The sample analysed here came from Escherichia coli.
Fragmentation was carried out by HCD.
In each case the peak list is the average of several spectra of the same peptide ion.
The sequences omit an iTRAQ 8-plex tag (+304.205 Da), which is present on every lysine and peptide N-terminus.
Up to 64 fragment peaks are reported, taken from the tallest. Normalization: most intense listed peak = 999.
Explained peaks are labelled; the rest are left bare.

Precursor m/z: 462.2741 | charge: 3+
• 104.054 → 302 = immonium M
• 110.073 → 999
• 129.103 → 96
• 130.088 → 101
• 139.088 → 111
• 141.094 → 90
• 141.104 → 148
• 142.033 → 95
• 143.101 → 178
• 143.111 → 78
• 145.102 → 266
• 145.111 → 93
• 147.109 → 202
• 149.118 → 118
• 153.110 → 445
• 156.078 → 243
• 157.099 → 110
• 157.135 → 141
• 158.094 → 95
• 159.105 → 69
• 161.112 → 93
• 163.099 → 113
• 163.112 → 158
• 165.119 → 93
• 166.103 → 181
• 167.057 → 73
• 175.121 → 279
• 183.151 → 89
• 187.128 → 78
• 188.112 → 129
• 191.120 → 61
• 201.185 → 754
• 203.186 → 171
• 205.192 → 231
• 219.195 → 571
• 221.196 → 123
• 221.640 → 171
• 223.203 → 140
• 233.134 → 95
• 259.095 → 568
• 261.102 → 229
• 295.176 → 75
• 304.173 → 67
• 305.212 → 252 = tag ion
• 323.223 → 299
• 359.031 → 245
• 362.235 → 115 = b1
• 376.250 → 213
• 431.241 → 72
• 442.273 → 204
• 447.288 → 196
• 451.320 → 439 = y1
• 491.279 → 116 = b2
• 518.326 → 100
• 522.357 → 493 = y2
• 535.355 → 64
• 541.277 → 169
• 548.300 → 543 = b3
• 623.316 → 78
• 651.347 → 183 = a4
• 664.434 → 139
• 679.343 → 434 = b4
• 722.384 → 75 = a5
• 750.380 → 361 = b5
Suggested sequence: GEGMAIAK
Est. probability: 99%
Mods: only the fixed ones
Calculated mass: 1383.8005 Da
Backbone bonds with an ion: 7 of 7
Source protein: Ketol-acid reductoisomerase (NADP(+)) (ilvC, P05793)
Residues: 185-192
Residues whose order the peaks leave open: none